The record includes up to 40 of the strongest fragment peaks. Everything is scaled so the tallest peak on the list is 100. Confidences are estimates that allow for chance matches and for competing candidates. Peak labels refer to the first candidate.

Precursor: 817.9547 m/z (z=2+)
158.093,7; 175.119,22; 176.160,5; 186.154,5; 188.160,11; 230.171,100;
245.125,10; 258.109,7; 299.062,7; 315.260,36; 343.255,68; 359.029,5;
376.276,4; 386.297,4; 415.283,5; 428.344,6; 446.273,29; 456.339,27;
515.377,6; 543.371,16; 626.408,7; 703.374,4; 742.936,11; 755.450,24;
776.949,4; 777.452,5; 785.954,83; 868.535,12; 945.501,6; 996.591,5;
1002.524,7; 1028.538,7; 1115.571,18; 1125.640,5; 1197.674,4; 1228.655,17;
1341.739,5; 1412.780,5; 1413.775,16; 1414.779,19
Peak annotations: 158.09 is y1-NH3, 175.12 is y1, 230.17 is whole tag, 245.13 is y2-NH3, 315.26 is a1, 343.26 is b1, 428.34 is a2, 446.27 is y4, 456.34 is b2, 515.38 is a3, 543.37 is b3, 626.41 is b4-CH4SO, 703.37 is y6, 755.45 is b5-CH4SO, 785.95 is precursor-CH4SO^2, 868.54 is b6-CH4SO, 945.50 is y8, 996.59 is b7-CH4SO, 1028.54 is y9-CH4SO, 1115.57 is y10-CH4SO, 1125.64 is b8-CH4SO, 1228.66 is y11-CH4SO
Leading candidate: (tmt)-LLSM(ox)ELQEALSR
Posterior probability: 99%
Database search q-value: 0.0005
Protein: Protein canopy homolog 4 (Cnpy4, Q8BQ47)
Measured neutral mass: 1633.895 Da
Order not shown by the fragments: E5-L6, Q7-E8, A9-S11

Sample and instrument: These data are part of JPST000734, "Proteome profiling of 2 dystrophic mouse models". The sample was sourced from Mus musculus. Sample details: strain: C57BL/6 background; material: tibialis anterior muscle; health: mixed: healthy and Duchenne muscular dystrophy models; multiplexed genotypes: wild type, mdx, mdx52 (3 mice each); fraction: IEF fraction 49. Enzymatic digestion was performed using trypsin. The measurements used Q Exactive as the mass spectrometer and HCD for fragmentation.